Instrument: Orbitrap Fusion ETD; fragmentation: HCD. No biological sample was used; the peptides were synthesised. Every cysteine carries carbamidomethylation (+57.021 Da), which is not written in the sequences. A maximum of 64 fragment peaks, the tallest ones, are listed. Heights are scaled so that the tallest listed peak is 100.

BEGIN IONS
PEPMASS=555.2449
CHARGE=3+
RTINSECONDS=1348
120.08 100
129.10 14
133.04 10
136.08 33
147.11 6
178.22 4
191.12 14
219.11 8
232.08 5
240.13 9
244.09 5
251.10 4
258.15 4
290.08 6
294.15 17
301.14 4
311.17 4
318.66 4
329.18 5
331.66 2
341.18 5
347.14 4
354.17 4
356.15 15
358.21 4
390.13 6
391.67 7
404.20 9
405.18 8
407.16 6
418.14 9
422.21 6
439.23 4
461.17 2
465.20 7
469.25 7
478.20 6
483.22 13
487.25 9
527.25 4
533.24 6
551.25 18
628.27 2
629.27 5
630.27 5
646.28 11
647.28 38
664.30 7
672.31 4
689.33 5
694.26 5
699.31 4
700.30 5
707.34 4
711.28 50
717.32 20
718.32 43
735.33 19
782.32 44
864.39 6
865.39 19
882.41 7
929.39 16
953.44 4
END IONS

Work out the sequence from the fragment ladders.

Precursor at m/z 555.2449 and 3+, hence neutral mass 1662.713 Da.

y series read C-terminus first; origin at water plus a proton (19.018):
y1 147.11: +128.09 = K
y2 294.15: +147.04 = M(+15.99)
y3 422.21: +128.06 = Q
y4 551.25: +129.04 = E
y5 711.28: +160.03 = C(+57.02)
y6 782.32: +71.04 = A
y7 929.39: +147.07 = F
Delta (MH+ - last y): 734.33 = a gap, not read here

b series, read from the N-terminus, beginning at a proton (1.007):
b2 258.15: +257.14 = possibly E + K, or R + T (order not shown)
b? 664.30: +406.15 = a gap, not read here
b? 735.33: +71.03 = A
b? 882.41: +147.08 = F
b? 953.44: +71.03 = A

That gives {257.14}{406.15}AFACEQM(+15.99)K; these steps do not settle the rest.

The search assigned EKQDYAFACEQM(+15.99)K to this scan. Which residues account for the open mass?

257.14 = EK (calculated 257.138)
406.15 = QDY (calculated 406.149)
Peptide mass: 1662.702 Da (calculated).

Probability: 99%
Interpreted peaks:
immonium F 120.08
y1-H2O 129.10
immonium C(cam) 133.04
immonium Y 136.08
y1 147.11
int AF-CO 191.12
int AF 219.11
int AC 232.08
b2-H2O 240.13
int QD 244.09
b2 258.15
int CE 290.08
y2 294.15
y5-H2O²⁺ 347.14
y5²⁺ 356.15
a3 358.21
y6²⁺ 391.67
y3-H2O 404.20
y3-NH3 405.18
int QDY 407.16
int CEQ 418.14
y3 422.21
y7²⁺ 465.20
int QDYA 478.20
b4-H2O 483.22
y4-CH4SO 487.25
y4-H2O 533.24
y4 551.25
b5-H2O 646.28
y5-CH4SO 647.28
b5 664.30
y5-NH3 694.26
a6 707.34
y5 711.28
b6-H2O 717.32
y6-CH4SO 718.32
b6 735.33
y6 782.32
b7-H2O 864.39
y7-CH4SO 865.39
b7 882.41
y7 929.39
b8 953.44